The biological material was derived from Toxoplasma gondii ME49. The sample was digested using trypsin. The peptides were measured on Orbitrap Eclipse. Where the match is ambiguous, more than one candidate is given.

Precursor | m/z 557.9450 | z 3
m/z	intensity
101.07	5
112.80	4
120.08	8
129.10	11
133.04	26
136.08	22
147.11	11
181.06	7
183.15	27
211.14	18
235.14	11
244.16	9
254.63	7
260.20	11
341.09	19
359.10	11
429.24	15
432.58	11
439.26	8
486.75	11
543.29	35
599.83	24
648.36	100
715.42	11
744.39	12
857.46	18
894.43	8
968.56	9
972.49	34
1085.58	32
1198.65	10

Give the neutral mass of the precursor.
By the relation M = (m/z − 1.00728) × 3, M is 1670.813 Da.

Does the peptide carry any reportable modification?
Affirmative: carbamidomethylation on C3 and carbamidomethylation on C9.

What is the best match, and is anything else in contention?
ESC[Carbamidomethyl]PLLDIC[Carbamidomethyl]RPSPK
Probability correct: 99%

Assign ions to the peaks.
147.11 (y1), 244.16 (y2), 744.39 (y6), 857.46 (y7), 429.24 (y7^2+), 972.49 (y8), 486.75 (y8^2+), 1085.58 (y9), 543.29 (y9^2+), 1198.65 (y10), 599.83 (y10^2+), 648.36 (y11^2+), 432.58 (y11^3+), 129.10 (y1-18), 359.10 (b3-18), 183.15 (internal PL-28), 211.14 (internal PL), 439.26 (internal PLLD), 133.04 (Imm-C(cam))